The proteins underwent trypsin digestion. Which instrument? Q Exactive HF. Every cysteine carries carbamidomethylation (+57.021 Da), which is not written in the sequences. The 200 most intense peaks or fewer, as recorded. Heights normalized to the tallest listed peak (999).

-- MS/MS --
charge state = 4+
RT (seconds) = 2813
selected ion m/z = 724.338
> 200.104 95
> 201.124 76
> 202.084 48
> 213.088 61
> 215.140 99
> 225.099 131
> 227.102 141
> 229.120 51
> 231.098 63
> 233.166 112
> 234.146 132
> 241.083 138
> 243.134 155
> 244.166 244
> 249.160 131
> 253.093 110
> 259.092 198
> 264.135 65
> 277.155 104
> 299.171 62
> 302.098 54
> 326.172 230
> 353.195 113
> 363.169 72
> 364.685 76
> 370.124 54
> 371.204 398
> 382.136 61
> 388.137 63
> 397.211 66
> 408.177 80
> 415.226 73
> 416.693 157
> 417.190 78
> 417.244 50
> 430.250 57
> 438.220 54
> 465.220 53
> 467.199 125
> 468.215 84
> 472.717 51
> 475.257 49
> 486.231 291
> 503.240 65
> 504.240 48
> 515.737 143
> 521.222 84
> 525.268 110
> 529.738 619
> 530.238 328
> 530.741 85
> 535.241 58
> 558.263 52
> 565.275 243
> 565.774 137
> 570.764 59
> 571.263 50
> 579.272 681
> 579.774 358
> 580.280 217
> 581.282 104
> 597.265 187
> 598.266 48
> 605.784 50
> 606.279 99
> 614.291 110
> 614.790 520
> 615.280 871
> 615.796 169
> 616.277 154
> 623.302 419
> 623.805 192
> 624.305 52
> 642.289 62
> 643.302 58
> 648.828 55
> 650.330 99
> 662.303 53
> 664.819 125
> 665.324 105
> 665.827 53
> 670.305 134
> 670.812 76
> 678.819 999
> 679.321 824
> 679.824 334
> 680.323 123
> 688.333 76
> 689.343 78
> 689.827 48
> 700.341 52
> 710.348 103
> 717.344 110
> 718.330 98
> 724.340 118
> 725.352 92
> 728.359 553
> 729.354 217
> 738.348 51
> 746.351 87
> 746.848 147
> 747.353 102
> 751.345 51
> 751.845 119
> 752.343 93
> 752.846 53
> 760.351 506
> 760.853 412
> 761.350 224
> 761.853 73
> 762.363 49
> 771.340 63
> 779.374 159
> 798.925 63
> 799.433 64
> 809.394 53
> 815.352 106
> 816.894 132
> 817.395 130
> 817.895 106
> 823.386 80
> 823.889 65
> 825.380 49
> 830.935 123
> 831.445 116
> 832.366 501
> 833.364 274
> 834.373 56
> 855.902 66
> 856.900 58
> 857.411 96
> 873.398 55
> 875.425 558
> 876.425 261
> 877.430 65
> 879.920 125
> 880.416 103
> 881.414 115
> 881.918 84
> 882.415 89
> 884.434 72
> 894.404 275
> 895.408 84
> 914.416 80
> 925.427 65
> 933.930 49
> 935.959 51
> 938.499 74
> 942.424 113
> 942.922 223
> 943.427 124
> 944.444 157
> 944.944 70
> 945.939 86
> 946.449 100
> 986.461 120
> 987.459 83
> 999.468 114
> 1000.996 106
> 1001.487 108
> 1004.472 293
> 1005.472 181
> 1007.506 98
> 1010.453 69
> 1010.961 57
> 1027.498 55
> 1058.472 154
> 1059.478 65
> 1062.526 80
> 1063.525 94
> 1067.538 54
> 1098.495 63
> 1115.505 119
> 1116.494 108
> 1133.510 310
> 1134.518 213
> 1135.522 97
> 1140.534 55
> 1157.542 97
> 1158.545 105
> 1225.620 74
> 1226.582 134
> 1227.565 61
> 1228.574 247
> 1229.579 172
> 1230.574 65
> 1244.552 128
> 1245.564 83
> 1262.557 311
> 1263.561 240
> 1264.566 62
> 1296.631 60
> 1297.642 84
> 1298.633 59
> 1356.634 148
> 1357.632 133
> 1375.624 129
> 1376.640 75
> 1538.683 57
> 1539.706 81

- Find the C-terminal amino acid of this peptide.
  K = lysine.

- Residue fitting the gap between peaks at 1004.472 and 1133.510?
  The match is glutamate (E): gap 129.038, residue mass 129.043.

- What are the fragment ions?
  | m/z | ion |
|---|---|
| 234.146 | y2 |
| 371.204 | y3 |
| 486.231 | y4 |
| 615.280 | y5 |
| 728.359 | y6 |
| 364.685 | y6 2+ |
| 875.425 | y7 |
| 438.220 | y7 2+ |
| 1004.472 | y8 |
| 1133.510 | y9 |
| 1262.557 | y10 |
| 202.084 | b2 |
| 467.199 | b4 |
| 717.344 | b6 |
| 832.366 | b7 |
| 416.693 | b7 2+ |
| 465.220 | b8 2+ |
| 1058.472 | b9 |
| 529.738 | b9 2+ |
| 1157.542 | b10 |
| 579.272 | b10 2+ |
| 1228.574 | b11 |
| 614.790 | b11 2+ |
| 1356.634 | b12 |
| 678.819 | b12 2+ |
| 760.351 | b13 2+ |
| 816.894 | b14 2+ |
| 881.414 | b15 2+ |
| 945.939 | b16 2+ |
| 1010.453 | b17 2+ |
| 1140.534 | b19 2+ |
| 353.195 | y3-H2O |
| 597.265 | y5-H2O |
| 710.348 | y6-H2O |
| 857.411 | y7-H2O |
| 986.461 | y8-H2O |
| 1115.505 | y9-H2O |
| 1116.494 | y9-NH3 |
| 1244.552 | y10-H2O |
| 825.380 | y13-NH3 2+ |
| 225.099 | b4-H2O 2+ |
| 815.352 | b7-NH3 |
| 408.177 | b7-NH3 2+ |
| 521.222 | b9-NH3 2+ |
| 570.764 | b10-NH3 2+ |
| 605.784 | b11-H2O 2+ |
| 606.279 | b11-NH3 2+ |
| 670.305 | b12-NH3 2+ |
| 751.345 | b13-H2O 2+ |
| 751.845 | b13-NH3 2+ |
| 724.340 | p 4+ |
| 200.104 | internal-AQ |
| 201.124 | internal-EV-CO |
| 213.088 | internal-DP |
| 215.140 | internal-LE-CO |
| 227.102 | internal-PE |
| 229.120 | internal-EV |
| 231.098 | internal-EE-CO |
| 241.083 | internal-EE-H2O |
| 243.134 | internal-LE |
| 249.160 | internal-YL-CO |
| 253.093 | internal-HD |
| 259.092 | internal-EE |
| 277.155 | internal-YL |
| 299.171 | internal-VAQ |
| 326.172 | internal-PEV |
| 363.169 | internal-AQY |
| 370.124 | internal-EEE-H2O |
| 382.136 | internal-EDH |
| 388.137 | internal-EEE |
| 397.211 | internal-PEVA |
| 503.240 | internal-HLHD |
| 525.268 | internal-PEVAQ |
| 535.241 | internal-YLEE |
| 688.333 | internal-PEVAQY |
| 530.238 | b9 2+ M+1 |
| 530.741 | b9 2+ M+2 |
| 571.263 | b10-NH3 2+ M+1 |
| 579.774 | b10 2+ M+1 |
| 580.280 | b10 2+ M+2 |
| 598.266 | y5-H2O M+1 |
| 670.812 | b12-NH3 2+ M+1 |
| 679.321 | b12 2+ M+1 |
| 679.824 | b12 2+ M+2 |
| 680.323 | b12 2+ M+3 |
| 752.343 | b13-NH3 2+ M+1 |
| 752.846 | b13-NH3 2+ M+2 |
| 760.853 | b13 2+ M+1 |
| 761.350 | b13 2+ M+2 |
| 761.853 | b13 2+ M+3 |
| 817.395 | b14 2+ M+1 |
| 817.895 | b14 2+ M+2 |
| 833.364 | b7 M+1 |
| 834.373 | b7 M+2 |
| 876.425 | y7 M+1 |
| 877.430 | y7 M+2 |
| 881.918 | b15 2+ M+1 |
| 882.415 | b15 2+ M+2 |
| 946.449 | b16 2+ M+1 |
| 987.459 | y8-H2O M+1 |
| 1005.472 | y8 M+1 |
| 1010.961 | b17 2+ M+1 |
| 1059.478 | b9 M+1 |
| 1134.518 | y9 M+1 |
| 1135.522 | y9 M+2 |
| 1158.545 | b10 M+1 |
| 1229.579 | b11 M+1 |
| 1230.574 | b11 M+2 |
| 1245.564 | y10-H2O M+1 |
| 1263.561 | y10 M+1 |
| 1264.566 | y10 M+2 |
| 1357.632 | b12 M+1 |

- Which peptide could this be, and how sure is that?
  1. NSQHLHDPEVAQYLEEEFIEDHSK, probability 99%

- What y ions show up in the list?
  y2, y3, y4, y5, y6, y7, y8, y9 and y10.

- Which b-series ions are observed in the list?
  b2, b4, b6, b7, b8, b9, b10, b11, b12, b13, b14, b15, b16, b17 and b19.